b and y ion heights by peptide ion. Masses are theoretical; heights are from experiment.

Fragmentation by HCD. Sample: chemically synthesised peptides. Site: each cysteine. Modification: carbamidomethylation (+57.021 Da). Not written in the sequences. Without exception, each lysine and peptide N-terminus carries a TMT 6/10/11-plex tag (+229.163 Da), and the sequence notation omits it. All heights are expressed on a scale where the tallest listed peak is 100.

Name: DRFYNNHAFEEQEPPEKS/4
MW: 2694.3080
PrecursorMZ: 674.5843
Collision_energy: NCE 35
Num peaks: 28
106.050 1 y(1)
345.205 34 y(4)²⁺
392.863 10 b(7)³⁺
393.732 100 y(5)²⁺
416.542 12 b(8)³⁺
463.240 1 b(5)²⁺
463.308 18 y(2)
465.565 6 b(9)³⁺
501.298 1 b(2)
508.579 15 b(10)³⁺
520.262 13 b(6)²⁺
551.593 13 b(11)³⁺
588.791 44 b(7)²⁺
592.350 13 y(3)
594.280 7 b(12)³⁺
624.310 44 b(8)²⁺
637.294 2 b(13)³⁺
689.403 53 y(4)
697.844 21 b(9)²⁺
762.365 23 b(10)²⁺
786.456 40 y(5)
826.886 23 b(11)²⁺
890.916 12 b(12)²⁺
915.498 2 y(6)
925.473 2 b(5)
955.437 8 b(13)²⁺
1039.516 3 b(6)
1176.575 1 b(7)

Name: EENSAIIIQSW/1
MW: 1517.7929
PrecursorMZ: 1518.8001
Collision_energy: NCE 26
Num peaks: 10
359.213 2 b(1)
488.255 4 b(2)
602.298 5 b(3)
689.330 7 b(4)
760.367 23 b(5)
873.452 64 b(6)
986.536 100 b(7)
1099.620 81 b(8)
1227.678 55 b(9)
1314.710 32 b(10)

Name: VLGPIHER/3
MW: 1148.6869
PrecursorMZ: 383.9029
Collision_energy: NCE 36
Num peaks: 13
175.119 28 y(1)
221.114 14 y(3)²⁺
304.162 17 y(2)
326.182 1 y(5)²⁺
329.239 40 b(1)
441.220 44 y(3)
442.323 24 b(2)
499.344 100 b(3)
554.305 15 y(4)
596.397 2 b(4)
651.357 4 y(5)
708.379 3 y(6)
821.463 2 y(7)

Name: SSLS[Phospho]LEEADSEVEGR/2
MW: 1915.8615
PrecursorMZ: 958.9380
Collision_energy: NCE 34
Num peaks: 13
175.119 33 y(1)
232.140 53 y(2)
317.202 30 b(1)
361.183 7 y(3)
404.234 30 b(2)
460.251 21 y(4)
517.318 25 b(3)
589.294 5 y(5)
676.326 100 y(6)
862.390 18 y(8)
991.433 14 y(9)
1120.475 9 y(10)
1233.559 14 y(11)

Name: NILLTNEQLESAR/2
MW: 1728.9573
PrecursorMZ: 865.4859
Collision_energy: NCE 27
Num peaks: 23
175.119 13 y(1)
246.156 3 y(2)
333.188 16 y(3)
344.213 23 b(1)
457.297 32 b(2)
462.231 5 y(4)
570.381 100 b(3)
575.315 2 y(5)
683.465 28 b(4)
703.373 11 y(6)
784.513 10 b(5)
832.416 4 y(7)
946.459 11 y(8)
1027.599 12 b(7)
1047.506 28 y(9)
1155.657 8 b(8)
1160.591 50 y(10)
1268.741 6 b(9)
1273.675 32 y(11)
1386.759 14 y(12)
1397.784 11 b(10)
1484.816 4 b(11)
1555.853 5 b(12)

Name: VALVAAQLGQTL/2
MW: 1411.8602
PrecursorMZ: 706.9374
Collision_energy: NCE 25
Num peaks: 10
233.150 30 y(2)
418.230 7 y(4)
531.314 13 y(5)
612.428 25 b(4)
683.465 46 b(5)
754.502 38 b(6)
882.561 100 b(7)
995.645 58 b(8)
1052.667 35 b(9)
1180.725 19 b(10)